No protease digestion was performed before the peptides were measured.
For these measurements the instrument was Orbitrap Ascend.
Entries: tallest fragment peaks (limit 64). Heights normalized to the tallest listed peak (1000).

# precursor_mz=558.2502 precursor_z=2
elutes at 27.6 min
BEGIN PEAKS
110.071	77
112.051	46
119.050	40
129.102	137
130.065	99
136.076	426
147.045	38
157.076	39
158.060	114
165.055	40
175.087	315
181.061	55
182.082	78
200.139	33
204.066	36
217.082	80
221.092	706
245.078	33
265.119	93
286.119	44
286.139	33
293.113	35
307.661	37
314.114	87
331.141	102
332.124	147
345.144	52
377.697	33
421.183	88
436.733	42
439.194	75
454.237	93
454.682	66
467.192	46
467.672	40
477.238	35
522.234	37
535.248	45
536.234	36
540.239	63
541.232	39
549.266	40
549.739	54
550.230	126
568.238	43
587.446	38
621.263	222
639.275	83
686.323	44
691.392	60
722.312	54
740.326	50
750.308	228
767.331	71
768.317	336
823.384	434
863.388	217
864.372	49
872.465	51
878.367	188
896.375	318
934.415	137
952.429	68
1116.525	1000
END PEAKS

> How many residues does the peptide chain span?
Number of residues: 8.

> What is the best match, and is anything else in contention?
YEHRYNAY [high, 99%]

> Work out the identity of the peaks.
y6	823.384
imm(Y)	136.076
b6	863.388
b7	934.415
a2	265.119
y1	182.082
imm(H)	110.071
y7	952.429
parent-17^2+	549.739
y5	686.323
b2	293.113

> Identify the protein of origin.
Homeobox protein TGIF1 (TGIF1, Q15583), residues 184 to 191.

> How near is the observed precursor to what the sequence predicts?
The computed m/z is 558.2489; the error is therefore +2.4 ppm.

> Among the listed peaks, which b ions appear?
b2, b6 and b7.